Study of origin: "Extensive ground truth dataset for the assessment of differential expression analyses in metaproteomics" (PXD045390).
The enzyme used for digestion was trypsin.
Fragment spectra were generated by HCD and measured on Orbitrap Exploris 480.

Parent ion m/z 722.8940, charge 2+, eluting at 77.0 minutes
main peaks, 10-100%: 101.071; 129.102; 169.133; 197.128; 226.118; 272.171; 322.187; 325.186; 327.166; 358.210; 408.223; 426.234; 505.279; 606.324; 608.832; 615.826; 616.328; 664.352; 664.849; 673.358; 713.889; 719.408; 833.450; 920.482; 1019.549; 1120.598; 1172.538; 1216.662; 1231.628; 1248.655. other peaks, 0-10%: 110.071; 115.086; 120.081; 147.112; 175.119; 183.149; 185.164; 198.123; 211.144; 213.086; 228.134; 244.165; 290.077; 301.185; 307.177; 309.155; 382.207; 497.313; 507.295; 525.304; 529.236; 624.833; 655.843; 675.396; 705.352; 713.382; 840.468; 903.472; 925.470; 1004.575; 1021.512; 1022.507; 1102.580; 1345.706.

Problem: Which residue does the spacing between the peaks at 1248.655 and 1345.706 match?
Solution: Subtraction gives 97.051, which matches the residue mass of proline (P) (97.053).

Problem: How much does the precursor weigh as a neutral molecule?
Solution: 1443.773 Da, found by subtracting 1.00728 from the m/z and multiplying the difference by 2.

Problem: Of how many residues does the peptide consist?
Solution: Peptide length = 14 residues.

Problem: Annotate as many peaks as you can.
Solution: y1 +K = 147.112 | y2 +P = 244.165 | y3 +G = 301.185 | y4 +G = 358.210 | y5 +F = 505.279 | y6 +T = 606.324 | y7 +L = 719.408 | y8 +N = 833.450 | y9 +S = 920.482 | y10 +V = 1019.549 | y11 +T = 1120.598 | y12 +Q = 1248.655 | y12++ = 624.833 | y13 +P = 1345.706 | y13++ = 673.358 | b2 +VP = 197.128 | b3 +Q = 325.186 | b4 +T = 426.234 | b5 +V = 525.304 | y1-H2O = 129.102 | y11-H2O = 1102.580 | y12-NH3 = 1231.628 | y12-H2O++ = 615.826 | y13-H2O++ = 664.352 | y13-NH3++ = 664.849 | b3-H2O = 307.177 | b4-H2O = 408.223 | b5-H2O = 507.295 | a2 = 169.133 | prec-H2O++ = 713.889 | int. PQ-CO = 198.123 | int. PQ = 226.118 | int. NL = 228.134 | int. PQT-H2O = 309.155 | int. PQT = 327.166 | imm. Q = 101.071 | imm. F = 120.081 | y12-H2O++ iso1 = 616.328

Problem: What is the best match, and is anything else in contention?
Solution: VPQTVSNLTFGGPK [near certain]

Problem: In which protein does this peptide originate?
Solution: SMP-30/Gluconolactonase/LRE-like region domain-containing protein (RL4240, Q1MBF4, Rhizobium johnstonii), residues 265 to 278; the same sequence is also encoded elsewhere (other genes: 15).